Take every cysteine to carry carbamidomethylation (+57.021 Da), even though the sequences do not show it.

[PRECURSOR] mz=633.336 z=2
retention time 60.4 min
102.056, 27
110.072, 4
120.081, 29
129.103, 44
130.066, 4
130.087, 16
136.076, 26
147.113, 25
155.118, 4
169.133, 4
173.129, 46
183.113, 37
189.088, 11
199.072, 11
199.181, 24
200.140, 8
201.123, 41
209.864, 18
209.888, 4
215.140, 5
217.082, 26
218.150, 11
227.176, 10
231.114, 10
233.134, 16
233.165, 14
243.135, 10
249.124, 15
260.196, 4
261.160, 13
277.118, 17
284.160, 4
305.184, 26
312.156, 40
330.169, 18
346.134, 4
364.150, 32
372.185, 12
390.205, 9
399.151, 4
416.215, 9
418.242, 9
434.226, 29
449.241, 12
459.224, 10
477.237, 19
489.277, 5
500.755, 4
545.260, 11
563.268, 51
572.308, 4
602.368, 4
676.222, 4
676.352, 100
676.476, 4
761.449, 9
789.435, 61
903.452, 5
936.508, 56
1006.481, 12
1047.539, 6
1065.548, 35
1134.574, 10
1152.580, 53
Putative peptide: ISEFIIEESAK 99%
Formula: C57H92N12O20; Theoretical neutral mass: 1264.6551 Da; Intensity explained: 85%; Backbone bonds with an ion: 10 of 10; Precursor neutral mass: 1264.657 Da
Fragment matches:
102.06 → imm(E)
120.08 → imm(F)
129.10 → y1-H2O
130.09 → y1-NH3
147.11 → y1
173.13 → a2
183.11 → b2-H2O
189.09 → int SE-CO
199.07 → int SE-H2O
199.18 → int II-CO
200.14 → y2-H2O
201.12 → b2
215.14 → int IE-CO
217.08 → int SE
218.15 → y2
227.18 → int II
233.17 → int FI-CO
243.14 → int IE
249.12 → int EF-CO
261.16 → int FI
277.12 → int EF
305.18 → y3
312.16 → b3-H2O
330.17 → b3
364.15 → int SEF
390.21 → int EFI
416.22 → y4-H2O
434.23 → y4
449.24 → a4
459.22 → b4-H2O
477.24 → b4
545.26 → y5-H2O
563.27 → y5
572.31 → b5-H2O
676.35 → y6
789.44 → y7
936.51 → y8
1047.54 → y9-H2O
1065.55 → y9
1134.57 → y10-H2O
1152.58 → y10

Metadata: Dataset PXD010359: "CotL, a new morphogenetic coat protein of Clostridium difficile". Origin (species): Clostridioides difficile 630. Sample conditions: strain: 630; material: spores; extract: total spore proteins, urea 8 M. The enzyme used for digestion was trypsin. Fragmentation by HCD; spectra measured on Q Exactive HF.